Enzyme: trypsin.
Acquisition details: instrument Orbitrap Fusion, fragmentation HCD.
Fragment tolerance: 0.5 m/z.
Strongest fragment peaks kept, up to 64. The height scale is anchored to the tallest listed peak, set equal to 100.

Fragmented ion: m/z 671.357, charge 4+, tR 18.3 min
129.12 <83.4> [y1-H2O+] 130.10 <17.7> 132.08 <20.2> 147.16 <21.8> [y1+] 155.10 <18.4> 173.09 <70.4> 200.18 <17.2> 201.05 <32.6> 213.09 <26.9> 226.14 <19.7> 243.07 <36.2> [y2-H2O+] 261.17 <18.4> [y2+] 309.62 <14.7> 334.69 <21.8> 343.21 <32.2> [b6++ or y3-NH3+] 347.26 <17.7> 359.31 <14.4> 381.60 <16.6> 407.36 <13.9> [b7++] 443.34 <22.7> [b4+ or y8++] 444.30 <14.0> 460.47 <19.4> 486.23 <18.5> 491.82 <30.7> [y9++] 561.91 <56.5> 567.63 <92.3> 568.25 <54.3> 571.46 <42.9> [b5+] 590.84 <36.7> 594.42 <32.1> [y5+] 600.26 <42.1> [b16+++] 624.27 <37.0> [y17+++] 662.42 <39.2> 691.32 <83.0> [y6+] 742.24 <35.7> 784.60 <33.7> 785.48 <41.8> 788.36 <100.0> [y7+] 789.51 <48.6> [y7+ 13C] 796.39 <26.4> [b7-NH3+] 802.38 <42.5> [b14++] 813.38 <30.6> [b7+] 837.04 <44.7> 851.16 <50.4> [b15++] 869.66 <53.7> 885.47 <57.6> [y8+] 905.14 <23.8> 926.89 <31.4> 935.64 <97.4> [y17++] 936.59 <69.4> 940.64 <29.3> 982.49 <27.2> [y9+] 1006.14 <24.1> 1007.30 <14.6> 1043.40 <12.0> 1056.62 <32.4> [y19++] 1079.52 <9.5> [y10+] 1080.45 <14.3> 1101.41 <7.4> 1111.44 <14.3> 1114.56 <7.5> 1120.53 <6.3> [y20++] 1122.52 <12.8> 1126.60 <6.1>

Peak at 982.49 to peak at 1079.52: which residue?
Between the peaks lies a gap of 97.03, matching proline (P), for which the residue mass is 97.05.

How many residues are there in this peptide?
Residues: 24.

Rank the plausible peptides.
KINSQNQPTGIHREPPPPPFSVNK
Chance of being right: 0.99

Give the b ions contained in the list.
b5, b7, b14, b15 and b16.

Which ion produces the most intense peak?
At m/z 788.36 the ion is y7+, which denotes the last 7 residues (PPFSVNK), charge 1+.